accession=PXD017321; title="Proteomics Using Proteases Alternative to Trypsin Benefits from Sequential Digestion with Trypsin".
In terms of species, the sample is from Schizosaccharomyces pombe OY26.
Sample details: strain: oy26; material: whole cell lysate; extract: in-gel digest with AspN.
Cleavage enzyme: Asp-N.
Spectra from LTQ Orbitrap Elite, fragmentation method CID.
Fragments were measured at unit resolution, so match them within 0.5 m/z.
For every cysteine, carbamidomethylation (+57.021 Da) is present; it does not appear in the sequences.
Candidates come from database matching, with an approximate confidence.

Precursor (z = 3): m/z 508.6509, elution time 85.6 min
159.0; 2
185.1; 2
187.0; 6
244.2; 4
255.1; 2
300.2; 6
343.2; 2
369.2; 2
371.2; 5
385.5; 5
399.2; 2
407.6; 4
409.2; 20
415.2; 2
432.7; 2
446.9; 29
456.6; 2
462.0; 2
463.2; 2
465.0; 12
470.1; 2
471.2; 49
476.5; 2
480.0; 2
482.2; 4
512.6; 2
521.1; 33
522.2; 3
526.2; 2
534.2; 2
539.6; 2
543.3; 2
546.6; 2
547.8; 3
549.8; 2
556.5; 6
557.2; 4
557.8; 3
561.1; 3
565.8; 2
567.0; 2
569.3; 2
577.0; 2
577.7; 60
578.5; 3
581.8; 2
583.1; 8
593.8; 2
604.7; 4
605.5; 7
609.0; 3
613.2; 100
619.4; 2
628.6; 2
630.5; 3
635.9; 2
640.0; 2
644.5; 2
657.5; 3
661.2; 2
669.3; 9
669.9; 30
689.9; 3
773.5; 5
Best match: DALALVKRIQQRI
Match confidence: confident
Also possible: none in contention
Elemental formula: C67H122N22O18; Mass error: +0.1 ppm; Matched intensity: 71%; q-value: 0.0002; Species: Schizosaccharomyces pombe; Observed mass: 1522.931 Da; Stretches of unproven order: D1-A2, K7-R8, I9-I13
Assigned peaks:
y10++	613.2
y9++	577.7
y7++	471.2
y8++	521.1
y11++	669.9
y11+++	446.9
y10+++	409.2
b12+++ or y12-NH3+++	465.0
b2+	187.0
b3+	300.2
b4+	371.2
y5+	657.5
a2+	159.0